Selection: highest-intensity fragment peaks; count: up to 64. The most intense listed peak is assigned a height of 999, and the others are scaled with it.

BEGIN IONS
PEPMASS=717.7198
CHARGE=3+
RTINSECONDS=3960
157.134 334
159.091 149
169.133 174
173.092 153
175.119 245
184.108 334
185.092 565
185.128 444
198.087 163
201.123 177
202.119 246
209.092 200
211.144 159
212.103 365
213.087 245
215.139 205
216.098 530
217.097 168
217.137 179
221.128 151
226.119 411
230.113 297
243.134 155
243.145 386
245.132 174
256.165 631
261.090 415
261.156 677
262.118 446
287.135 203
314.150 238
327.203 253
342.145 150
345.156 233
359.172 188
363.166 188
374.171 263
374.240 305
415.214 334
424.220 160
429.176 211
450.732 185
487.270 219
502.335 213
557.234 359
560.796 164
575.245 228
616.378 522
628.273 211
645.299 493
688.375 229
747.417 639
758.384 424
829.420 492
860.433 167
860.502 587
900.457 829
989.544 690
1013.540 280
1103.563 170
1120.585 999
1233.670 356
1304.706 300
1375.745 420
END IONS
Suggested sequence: QTFNTAIAAIMELMNKLNK, 0.90
PTMs: none | Elemental formula: C94H159N25O28S2 | Calculated monoisotopic mass: 2150.1228 Da | Explained intensity: 77% | Cleavages seen: 12 of 18 | Source protein: Leucine--tRNA ligase (leuS, B6EIN2) | Neutral mass: 2150.138 Da | Order not fixed by the main ion series: Q1-T2, F3-I7, N18-K19
Assignments: 261.156: y2, 374.240: y3, 502.335: y4, 616.378: y5, 747.417: y6, 860.502: y7, 989.544: y8, 1120.585: y9, 560.796: y9^2, 1233.670: y10, 1304.706: y11, 1375.745: y12, 688.375: y12^2, 230.113: b2, 243.145: y2-H2O, 1103.563: y9-NH3, 212.103: b2-H2O, 213.087: b2-NH3, 359.172: b3-H2O, 575.245: b5-NH3, 645.299: b6-H2O, 758.384: b7-H2O, 829.420: b8-H2O, 900.457: b9-H2O, 1013.540: b10-H2O, 202.119: a2, 157.134: internal-AI-CO, 173.092: internal-TA, 185.128: internal-AI, 198.087: internal-NT-H2O, 215.139: internal-EL-CO, 216.098: internal-NT, 217.137: internal-IM-CO, 243.134: internal-EL, 245.132: internal-IM, 256.165: internal-AIA, 261.090: internal-ME, 262.118: internal-FN, 287.135: internal-NTA, 327.203: internal-AIAA, 345.156: internal-TFN-H2O, 363.166: internal-TFN, 374.171: internal-IME, 487.270: internal-LMNK

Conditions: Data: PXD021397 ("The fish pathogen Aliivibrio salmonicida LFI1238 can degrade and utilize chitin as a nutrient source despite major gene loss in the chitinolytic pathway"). Biological source: Aliivibrio salmonicida LFI1238. Recorded for this sample: strain: LFI1238; medium: minimal medium with 1% beta-chitin as sole carbon source; time: mid-exponential phase. The sample was digested using trypsin. Spectra from Q Exactive, fragmentation method HCD.